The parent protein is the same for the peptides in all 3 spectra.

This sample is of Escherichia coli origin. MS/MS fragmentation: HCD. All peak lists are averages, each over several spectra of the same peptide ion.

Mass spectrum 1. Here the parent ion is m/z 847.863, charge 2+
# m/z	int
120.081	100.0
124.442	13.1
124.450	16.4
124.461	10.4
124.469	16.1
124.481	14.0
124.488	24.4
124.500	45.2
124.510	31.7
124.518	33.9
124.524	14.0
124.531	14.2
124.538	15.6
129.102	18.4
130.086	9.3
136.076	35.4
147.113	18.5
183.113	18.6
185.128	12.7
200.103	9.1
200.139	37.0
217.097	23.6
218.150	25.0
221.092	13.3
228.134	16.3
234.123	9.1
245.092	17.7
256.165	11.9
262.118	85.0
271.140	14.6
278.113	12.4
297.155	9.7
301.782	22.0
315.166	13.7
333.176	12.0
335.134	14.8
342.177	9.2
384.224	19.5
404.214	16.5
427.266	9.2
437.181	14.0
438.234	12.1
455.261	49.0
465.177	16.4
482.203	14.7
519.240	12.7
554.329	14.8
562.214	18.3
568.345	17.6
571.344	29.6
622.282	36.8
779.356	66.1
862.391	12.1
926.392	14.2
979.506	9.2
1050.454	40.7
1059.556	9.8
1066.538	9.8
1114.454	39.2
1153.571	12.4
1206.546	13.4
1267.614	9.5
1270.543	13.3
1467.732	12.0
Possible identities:
  FNYGVGMM(+15.99)PYDADAK, very likely, 95%
Identified fragments: [(120.08, "immonium F"), (262.12, "b2"), (779.36, "y7"), (1050.45, "y10-CH4SO"), (1114.45, "y10"), (200.14, "y2-H2O"), (136.08, "immonium Y"), (218.15, "y2"), (147.11, "y1"), (129.10, "y1-H2O"), (562.21, "int PYDAD"), (245.09, "b2-NH3"), (404.21, "y4"), (465.18, "b4-NH3"), (335.13, "int NYG"), (482.20, "b4"), (926.39, "y8"), (315.17, "y3-H2O"), (1206.55, "y12-CH4SO"), (1270.54, "y12"), (519.24, "y5"), (862.39, "y8-CH4SO"), (333.18, "y3"), (130.09, "y1-NH3"), (234.12, "a2")]

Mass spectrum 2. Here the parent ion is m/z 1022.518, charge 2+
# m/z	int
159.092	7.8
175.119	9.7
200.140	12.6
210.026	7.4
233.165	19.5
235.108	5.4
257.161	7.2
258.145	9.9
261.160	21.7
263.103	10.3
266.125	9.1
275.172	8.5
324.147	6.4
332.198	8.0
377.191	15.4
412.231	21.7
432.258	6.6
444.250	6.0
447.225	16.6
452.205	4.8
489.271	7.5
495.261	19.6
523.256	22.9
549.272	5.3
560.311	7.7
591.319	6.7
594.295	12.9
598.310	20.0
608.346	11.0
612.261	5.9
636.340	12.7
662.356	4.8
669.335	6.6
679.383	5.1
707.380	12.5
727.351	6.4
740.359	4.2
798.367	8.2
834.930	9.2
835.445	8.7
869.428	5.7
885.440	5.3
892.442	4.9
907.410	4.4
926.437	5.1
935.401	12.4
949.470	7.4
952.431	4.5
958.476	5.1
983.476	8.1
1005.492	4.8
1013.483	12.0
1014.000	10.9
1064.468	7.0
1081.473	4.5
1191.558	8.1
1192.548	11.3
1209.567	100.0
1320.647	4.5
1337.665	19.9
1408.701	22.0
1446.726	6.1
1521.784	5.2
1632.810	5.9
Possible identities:
  FLDFLAKPENAAEWHQK, near certain, 99%
Identified fragments: [(1209.57, "y10"), (523.26, "b4"), (1408.70, "y12"), (261.16, "b2"), (412.23, "y3"), (598.31, "y4"), (1337.67, "y11"), (495.26, "a4"), (233.17, "a2"), (447.23, "int DFLA"), (636.34, "b5"), (200.14, "int AK"), (707.38, "b6"), (1192.55, "y10-NH3"), (608.35, "a5"), (1014.00, "parent-NH3++"), (263.10, "int DF"), (258.15, "y2-NH3"), (834.93, "y14++"), (266.13, "int HQ"), (835.45, "y14++ M+1"), (275.17, "y2"), (1191.56, "y10-H2O"), (983.48, "y8"), (332.20, "int FLA"), (159.09, "immonium W"), (489.27, "int LDFL"), (949.47, "b16++"), (257.16, "y2-H2O"), (669.34, "y11++"), (727.35, "y5"), (324.15, "int WH"), (1446.73, "b13"), (612.26, "int PENAAE"), (1632.81, "b14"), (869.43, "y7"), (235.11, "int DF-CO"), (885.44, "b15++"), (1521.78, "y13"), (679.38, "a6"), (892.44, "y15++"), (452.21, "int WHQ"), (1320.65, "y11-NH3")]

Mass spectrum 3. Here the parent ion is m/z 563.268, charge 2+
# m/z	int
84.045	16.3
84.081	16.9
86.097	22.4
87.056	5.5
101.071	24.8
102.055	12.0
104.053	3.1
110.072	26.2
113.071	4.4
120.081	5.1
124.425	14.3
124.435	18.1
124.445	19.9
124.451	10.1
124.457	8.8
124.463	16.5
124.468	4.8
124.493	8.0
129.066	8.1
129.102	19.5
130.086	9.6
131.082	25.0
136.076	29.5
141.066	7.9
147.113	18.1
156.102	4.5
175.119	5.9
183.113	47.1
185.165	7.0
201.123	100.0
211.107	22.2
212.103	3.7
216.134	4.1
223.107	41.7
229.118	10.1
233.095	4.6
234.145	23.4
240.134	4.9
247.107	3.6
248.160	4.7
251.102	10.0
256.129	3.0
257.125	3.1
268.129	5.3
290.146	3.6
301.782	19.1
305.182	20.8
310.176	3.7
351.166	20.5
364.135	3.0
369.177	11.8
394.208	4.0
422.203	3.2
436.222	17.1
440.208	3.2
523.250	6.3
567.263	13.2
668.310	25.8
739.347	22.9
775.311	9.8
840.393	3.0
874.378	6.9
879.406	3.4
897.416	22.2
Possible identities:
  EVGTATMMASK, near certain, 99%
Identified fragments: [(201.12, "a2"), (668.31, "y6"), (234.15, "y2"), (739.35, "y7"), (211.11, "b2-H2O"), (897.42, "y9"), (305.18, "y3"), (129.10, "y1-H2O"), (147.11, "y1"), (436.22, "y4"), (84.08, "immonium K-NH3"), (84.05, "immonium E-H2O"), (567.26, "y5"), (102.06, "a1"), (369.18, "b4-H2O"), (229.12, "b2"), (130.09, "y1-NH3"), (874.38, "b9-H2O"), (268.13, "b3-H2O"), (233.10, "int TM"), (216.13, "y2-H2O"), (879.41, "y9-H2O"), (104.05, "immonium M"), (364.14, "int TMM"), (840.39, "y8")]

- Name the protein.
  sn-glycerol-3-phosphate-binding periplasmic protein UgpB (ugpB, P0AG80).

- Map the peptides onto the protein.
  EVGTATMMASK (89-99), FNYGVGMMPYDADAK (283-297), FLDFLAKPENAAEWHQK (327-343).

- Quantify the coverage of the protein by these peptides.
  43 of 438 residues; coverage 10%.